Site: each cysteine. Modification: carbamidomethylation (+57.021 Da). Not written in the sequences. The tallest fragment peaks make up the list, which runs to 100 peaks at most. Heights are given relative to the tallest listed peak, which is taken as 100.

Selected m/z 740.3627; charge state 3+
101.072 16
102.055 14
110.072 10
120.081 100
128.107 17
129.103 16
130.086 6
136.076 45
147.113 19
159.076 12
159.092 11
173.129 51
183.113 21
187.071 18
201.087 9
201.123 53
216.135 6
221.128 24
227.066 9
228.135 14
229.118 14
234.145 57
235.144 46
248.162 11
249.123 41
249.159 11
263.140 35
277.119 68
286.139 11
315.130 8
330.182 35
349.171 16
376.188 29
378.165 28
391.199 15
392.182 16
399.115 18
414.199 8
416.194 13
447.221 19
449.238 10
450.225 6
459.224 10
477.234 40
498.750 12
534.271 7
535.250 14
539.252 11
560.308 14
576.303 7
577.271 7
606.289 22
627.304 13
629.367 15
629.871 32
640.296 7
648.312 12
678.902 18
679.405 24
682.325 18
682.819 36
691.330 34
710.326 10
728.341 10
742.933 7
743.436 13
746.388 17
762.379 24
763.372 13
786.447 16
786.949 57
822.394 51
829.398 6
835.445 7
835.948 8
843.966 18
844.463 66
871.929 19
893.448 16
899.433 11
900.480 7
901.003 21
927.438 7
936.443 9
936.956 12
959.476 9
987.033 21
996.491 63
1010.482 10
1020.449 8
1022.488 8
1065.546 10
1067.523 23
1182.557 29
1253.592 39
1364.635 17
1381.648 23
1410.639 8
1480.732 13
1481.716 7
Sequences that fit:
  VTFEVYVQADAPHGVAWDSK: secure, 99%
Elemental formula: C102H147N25O31 | Precursor mass error: -1.4 ppm | Explained intensity: 68% | Bonds covered: 17 of 19 | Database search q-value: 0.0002 | Observed mass: 2218.066 Da | Order not fixed by the main ion series: V1-T2, G14-V15
Annotation:
101.072 immonium Q
102.055 immonium E
110.072 immonium H
120.081 immonium F
129.103 y1-H2O
130.086 y1-NH3
136.076 immonium Y
147.113 y1
159.092 immonium W
173.129 a2
183.113 b2-H2O
201.123 b2
216.135 y2-H2O
221.128 TF-CO internal
228.135 VQ internal
229.118 EV internal
234.145 y2
235.144 VY-CO internal
249.123 TF internal
263.140 VY internal
277.119 FE internal
315.130 QAD internal
330.182 b3-H2O
349.171 y3
376.188 FEV internal
378.165 TFE internal
391.199 YVQ internal
392.182 EVY internal
414.199 VQAD internal
449.238 a4
450.225 y8(2+)
459.224 b4-H2O
477.234 b4
498.750 y9(2+)
534.271 y10(2+)
535.250 y4
539.252 FEVY internal
576.303 b5
606.289 y5
627.304 y12(2+)
682.325 y13-H2O(2+)
682.819 y13-NH3(2+)
691.330 y13(2+)
762.379 y7
822.394 y15(2+)
871.929 y16(2+)
899.433 y8
927.438 b17-NH3(2+)
936.443 y17(2+)
996.491 y9
1067.523 y10
1182.557 y11
1253.592 y12
1364.635 y13-NH3
1381.648 y13
1480.732 y14
Further peaks fit a co-eluting peptide: EGFGHLSPTGNTEFWLGNEK/3 at m/z 740.68, with b2 187.071, y4 447.221, y5 560.308, b7 728.341, y6 746.388, y7 893.448

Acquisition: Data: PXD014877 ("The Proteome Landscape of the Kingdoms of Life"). Sample conditions: organism: Gallus gallus; fraction: high-pH fraction 7. Protease for the digest: trypsin. Note that the data were acquired on Q Exactive with HCD fragmentation.